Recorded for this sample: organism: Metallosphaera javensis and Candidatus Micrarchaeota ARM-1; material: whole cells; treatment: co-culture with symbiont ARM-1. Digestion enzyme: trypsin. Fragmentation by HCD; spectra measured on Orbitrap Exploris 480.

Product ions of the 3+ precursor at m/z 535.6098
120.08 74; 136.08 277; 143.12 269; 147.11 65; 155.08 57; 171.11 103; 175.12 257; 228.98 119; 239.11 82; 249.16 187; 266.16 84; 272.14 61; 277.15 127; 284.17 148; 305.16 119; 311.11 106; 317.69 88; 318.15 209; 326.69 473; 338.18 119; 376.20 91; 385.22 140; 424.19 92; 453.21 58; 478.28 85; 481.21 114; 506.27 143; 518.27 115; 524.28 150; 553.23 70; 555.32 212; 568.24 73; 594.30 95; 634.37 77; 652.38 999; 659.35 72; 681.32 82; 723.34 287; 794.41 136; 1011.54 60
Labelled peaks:
y(1)	147.11
y(2)	284.17
y(3)	385.22
y(5)	555.32
y(6)	652.38
y(6)++	326.69
y(9)	1011.54
y(9)++	506.27
b(2)	171.11
b(3)	318.15
b(4)	481.21
b(5)	594.30
b(6)	723.34
y(2)-H2O	266.16
y(6)-H2O	634.37
y(6)-H2O++	317.69
a(2)	143.12
int(PG)	155.08
int(TH)	239.11
int(YL-CO)	249.16
int(YL)	277.15
int(M(ox)Y)	311.11
int(M(ox)YL)	424.19
int(M(ox)YLE)	553.23
imm. Y	136.08
Matches:
- AVM(ox)YLEMVPGITHK	very strong
PTMs: oxidation on M3; Precursor error: -1.6 ppm; Precursor neutral mass: 1603.808 Da; Residues the ladder does not order: A1-V2, M7-V8, G10-I11